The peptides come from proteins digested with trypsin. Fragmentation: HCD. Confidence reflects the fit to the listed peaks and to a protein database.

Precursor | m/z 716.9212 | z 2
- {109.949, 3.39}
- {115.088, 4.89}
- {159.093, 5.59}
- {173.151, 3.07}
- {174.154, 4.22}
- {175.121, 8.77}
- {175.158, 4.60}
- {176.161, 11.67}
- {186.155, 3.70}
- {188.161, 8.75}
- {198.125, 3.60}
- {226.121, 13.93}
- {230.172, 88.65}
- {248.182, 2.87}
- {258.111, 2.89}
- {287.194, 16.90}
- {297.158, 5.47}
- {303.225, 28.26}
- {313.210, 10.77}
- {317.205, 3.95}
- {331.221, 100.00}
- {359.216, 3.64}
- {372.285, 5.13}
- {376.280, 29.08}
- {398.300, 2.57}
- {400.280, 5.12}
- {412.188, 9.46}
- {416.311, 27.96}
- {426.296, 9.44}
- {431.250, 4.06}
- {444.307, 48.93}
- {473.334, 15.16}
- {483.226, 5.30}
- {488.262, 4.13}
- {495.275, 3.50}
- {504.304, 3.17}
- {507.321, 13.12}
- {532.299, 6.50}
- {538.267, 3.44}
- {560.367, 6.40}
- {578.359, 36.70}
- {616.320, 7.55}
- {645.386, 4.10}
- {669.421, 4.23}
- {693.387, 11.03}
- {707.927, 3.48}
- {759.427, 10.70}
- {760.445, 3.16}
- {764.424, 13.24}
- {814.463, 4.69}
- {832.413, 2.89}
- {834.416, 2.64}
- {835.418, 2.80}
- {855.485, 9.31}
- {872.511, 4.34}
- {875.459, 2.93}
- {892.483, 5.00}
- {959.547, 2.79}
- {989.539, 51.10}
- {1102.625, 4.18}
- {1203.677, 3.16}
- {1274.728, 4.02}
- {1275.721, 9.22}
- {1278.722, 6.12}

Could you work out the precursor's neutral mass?
1431.828 Da, calculated as (m/z − 1.00728) × 2.

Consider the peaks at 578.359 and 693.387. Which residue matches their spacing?
Observed difference: 115.028. Matching residue: aspartate (D). Residue mass: 115.027.

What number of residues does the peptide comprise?
Residues: 9.

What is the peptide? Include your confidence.
[TMT6plex]-TIPQADAMK[TMT6plex], near certain, 99%

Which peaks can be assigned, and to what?
b1+ at 331.22 | cleaved tag at 230.17 | y7+ at 989.54 | b2+ at 444.31 | y3+ at 578.36 | y1+ at 376.28 | a1+ at 303.23 | a2+ at 416.31 | internal PQ at 226.12 | y5+ at 764.42 | y2+ at 507.32 | y4+ at 693.39 | internal PQAD at 412.19 | b2-H2O+ at 426.30 | b6+ at 855.49 | internal PQA at 297.16 | internal PQADA at 483.23 | y6+ at 892.48 | b4+ at 669.42 | y8+ at 1102.63 | internal PQ-CO at 198.13 | y7++ at 495.28 | y6-NH3+ at 875.46 | internal ADA at 258.11

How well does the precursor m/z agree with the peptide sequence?
The computed m/z is 716.9153; the error is therefore +8.2 ppm.

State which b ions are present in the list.
b1, b2, b4 and b6.

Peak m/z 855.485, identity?
You are looking at b6+ at m/z 855.485, which corresponds to the first 6 residues (TIPQAD), charge 1+.

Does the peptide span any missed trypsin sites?
None.